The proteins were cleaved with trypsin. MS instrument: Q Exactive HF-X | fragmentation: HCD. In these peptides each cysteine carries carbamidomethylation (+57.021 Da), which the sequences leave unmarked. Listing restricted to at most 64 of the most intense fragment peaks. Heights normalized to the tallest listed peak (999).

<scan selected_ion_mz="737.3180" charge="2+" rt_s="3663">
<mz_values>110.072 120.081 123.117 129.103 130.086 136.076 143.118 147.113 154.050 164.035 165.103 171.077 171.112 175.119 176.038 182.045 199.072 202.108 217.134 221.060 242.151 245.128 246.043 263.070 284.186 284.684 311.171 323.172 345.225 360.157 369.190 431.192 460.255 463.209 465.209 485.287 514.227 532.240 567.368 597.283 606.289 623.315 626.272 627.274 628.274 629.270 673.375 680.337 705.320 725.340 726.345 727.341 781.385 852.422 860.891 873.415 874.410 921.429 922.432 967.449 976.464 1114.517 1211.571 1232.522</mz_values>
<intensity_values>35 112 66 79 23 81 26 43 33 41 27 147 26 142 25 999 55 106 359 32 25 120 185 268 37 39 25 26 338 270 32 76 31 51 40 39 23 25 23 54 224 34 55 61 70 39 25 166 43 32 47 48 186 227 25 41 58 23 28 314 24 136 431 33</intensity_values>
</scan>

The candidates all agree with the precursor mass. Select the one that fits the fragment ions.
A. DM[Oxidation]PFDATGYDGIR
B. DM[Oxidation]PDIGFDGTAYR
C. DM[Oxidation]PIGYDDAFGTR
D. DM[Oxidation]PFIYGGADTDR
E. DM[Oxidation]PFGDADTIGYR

A = DM[Oxidation]PFDATGYDGIR. Counting the matched b and y ions gives 12 for A, 5 for B, 5 for C, 6 for D and 6 for E.

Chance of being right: 99%
Fragment annotation: 1211.571: y11+; 217.134: int PF-CO; 345.225: y3+; 967.449: y9+; 360.157: int PFD; 263.070: b2+; 852.422: y8+; 606.289: y11++; 781.385: y7+; 680.337: y6+; 175.119: y1+; 1114.517: y10+; 245.128: int PF; 120.081: imm. F; 136.076: imm. Y; 431.192: int PFDA; 199.072: b2-CH4SO+; 597.283: y11-H2O++; 705.320: p-CH4SO++; 623.315: y5+; 460.255: y4+; 171.112: int GI; 143.118: int GI-CO; 532.240: int PFDAT